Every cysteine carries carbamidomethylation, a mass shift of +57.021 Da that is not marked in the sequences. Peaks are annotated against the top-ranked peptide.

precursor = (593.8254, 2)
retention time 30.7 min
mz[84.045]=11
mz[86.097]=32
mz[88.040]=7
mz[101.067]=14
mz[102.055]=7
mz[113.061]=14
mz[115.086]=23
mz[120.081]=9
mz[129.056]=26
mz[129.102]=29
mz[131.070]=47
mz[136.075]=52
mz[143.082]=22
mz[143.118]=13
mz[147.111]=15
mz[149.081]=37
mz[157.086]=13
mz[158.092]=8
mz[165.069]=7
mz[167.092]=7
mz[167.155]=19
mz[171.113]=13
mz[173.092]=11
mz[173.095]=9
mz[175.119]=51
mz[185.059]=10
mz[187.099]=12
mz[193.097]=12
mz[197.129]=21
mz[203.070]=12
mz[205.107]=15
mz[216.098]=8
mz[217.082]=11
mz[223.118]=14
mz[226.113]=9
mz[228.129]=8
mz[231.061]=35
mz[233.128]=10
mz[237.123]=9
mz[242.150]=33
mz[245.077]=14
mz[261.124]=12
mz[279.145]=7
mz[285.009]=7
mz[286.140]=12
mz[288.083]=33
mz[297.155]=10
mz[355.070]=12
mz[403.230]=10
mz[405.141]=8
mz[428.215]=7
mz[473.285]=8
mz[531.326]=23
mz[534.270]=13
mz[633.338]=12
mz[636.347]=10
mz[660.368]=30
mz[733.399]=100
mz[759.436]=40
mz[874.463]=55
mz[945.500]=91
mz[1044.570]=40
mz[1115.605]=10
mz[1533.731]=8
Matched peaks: 175.119 is y1+ | 403.230 is y3+ | 531.326 is y4+ | 660.368 is y5+ | 759.436 is y6+ | 874.463 is y7+ | 945.500 is y8+ | 1044.570 is y9+ | 1115.605 is y10+ | 143.082 is b2+ | 242.150 is b3+ | 428.215 is b5+ | 158.092 is y1-NH3+ | 115.086 is a2+ | 286.140 is int. VAD | 84.045 is immonium E-H2O | 86.097 is immonium L/I | 88.040 is immonium D | 102.055 is immonium E
First choice: AAVADVEKLDR (prob. 0.99)
Chemical formula: C50H87N15O18 | Calculated monoisotopic mass: 1185.6354 Da | Precursor mass error: +0.8 ppm | Intensity explained: 40% | Bond coverage: 9 of 10

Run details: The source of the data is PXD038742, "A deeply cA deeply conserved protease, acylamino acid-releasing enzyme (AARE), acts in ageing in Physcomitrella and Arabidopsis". Cleaved with trypsin. The data come from Q Exactive.